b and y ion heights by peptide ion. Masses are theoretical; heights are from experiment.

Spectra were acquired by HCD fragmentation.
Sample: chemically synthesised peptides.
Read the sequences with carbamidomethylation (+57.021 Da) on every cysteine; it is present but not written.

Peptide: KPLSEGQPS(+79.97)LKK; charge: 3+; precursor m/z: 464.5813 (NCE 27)
#1 mass:147.113; int:260; assignment:y1
#2 mass:226.155; int:170; assignment:b2
#3 mass:275.208; int:80; assignment:y2
#4 mass:306.671; int:130; assignment:b6 2+
#5 mass:326.675; int:340; assignment:y5 2+
#6 mass:339.239; int:220; assignment:b3
#7 mass:370.701; int:290; assignment:b7 2+
#8 mass:555.290; int:240; assignment:y4
#9 mass:612.335; int:1000; assignment:b6
#10 mass:632.321; int:150; assignment:y11 2+
#11 mass:652.343; int:400; assignment:y5
#12 mass:740.394; int:640; assignment:b7

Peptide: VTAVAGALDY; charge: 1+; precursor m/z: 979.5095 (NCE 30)
#1 mass:182.081; int:113; assignment:y1
#2 mass:201.123; int:258; assignment:b2
#3 mass:272.160; int:1000; assignment:b3
#4 mass:297.108; int:419; assignment:y2
#5 mass:371.229; int:629; assignment:b4
#6 mass:410.192; int:274; assignment:y3
#7 mass:442.266; int:290; assignment:b5
#8 mass:499.287; int:403; assignment:b6
#9 mass:538.251; int:65; assignment:y5
#10 mass:570.325; int:984; assignment:b7
#11 mass:609.288; int:226; assignment:y6
#12 mass:683.409; int:210; assignment:b8
#13 mass:708.356; int:113; assignment:y7
#14 mass:798.436; int:81; assignment:b9

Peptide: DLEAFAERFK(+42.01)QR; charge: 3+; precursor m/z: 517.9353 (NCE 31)
#1 mass:175.119; int:20; assignment:y1
#2 mass:229.118; int:100; assignment:b2
#3 mass:358.161; int:30; assignment:b3
#4 mass:388.730; int:30; assignment:y5 2+
#5 mass:453.251; int:30; assignment:y6 2+
#6 mass:488.770; int:100; assignment:y7 2+
#7 mass:562.304; int:220; assignment:y8 2+
#8 mass:597.823; int:530; assignment:y9 2+
#9 mass:620.352; int:20; assignment:y4
#10 mass:662.344; int:1000; assignment:y10 2+

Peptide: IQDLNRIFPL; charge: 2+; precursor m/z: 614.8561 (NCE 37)
#1 mass:229.155; int:1000; assignment:y2
#2 mass:242.150; int:130; assignment:b2
#3 mass:357.177; int:100; assignment:b3
#4 mass:370.706; int:90; assignment:b6 2+
#5 mass:376.223; int:90; assignment:y3
#6 mass:549.309; int:40; assignment:b9 2+
#7 mass:645.408; int:50; assignment:y5
#8 mass:740.405; int:400; assignment:b6
#9 mass:759.451; int:180; assignment:y6
#10 mass:853.489; int:150; assignment:b7
#11 mass:872.535; int:260; assignment:y7
#12 mass:987.562; int:790; assignment:y8
#13 mass:1000.557; int:230; assignment:b8
#14 mass:1097.610; int:20; assignment:b9
#15 mass:1115.621; int:170; assignment:y9

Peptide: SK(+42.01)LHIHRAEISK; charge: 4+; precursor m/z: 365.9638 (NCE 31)
#1 mass:147.113; int:590; assignment:y1
#2 mass:234.145; int:480; assignment:y2
#3 mass:254.648; int:20; assignment:b4 2+
#4 mass:258.145; int:470; assignment:b2
#5 mass:280.828; int:90; assignment:y7 3+
#6 mass:318.522; int:60; assignment:y8 3+
#7 mass:329.195; int:40; assignment:b8 3+
#8 mass:347.229; int:150; assignment:y3
#9 mass:352.208; int:150; assignment:y6 2+
#10 mass:364.209; int:930; assignment:y9 3+
#11 mass:371.229; int:130; assignment:b3
#12 mass:372.209; int:110; assignment:b9 3+
#13 mass:401.903; int:380; assignment:y10 3+
#14 mass:409.903; int:20; assignment:b10 3+
#15 mass:420.738; int:950; assignment:y7 2+
#16 mass:457.770; int:70; assignment:b7 2+
#17 mass:458.605; int:320; assignment:y11 3+
#18 mass:477.280; int:1000; assignment:y8 2+
#19 mass:493.288; int:30; assignment:b8 2+
#20 mass:508.288; int:190; assignment:b4
#21 mass:545.809; int:740; assignment:y9 2+
#22 mass:547.309; int:30; assignment:y5
#23 mass:557.809; int:340; assignment:b9 2+
#24 mass:602.352; int:160; assignment:y10 2+
#25 mass:614.352; int:110; assignment:b10 2+
#26 mass:703.410; int:130; assignment:y6
#27 mass:840.469; int:390; assignment:y7
#28 mass:953.553; int:140; assignment:y8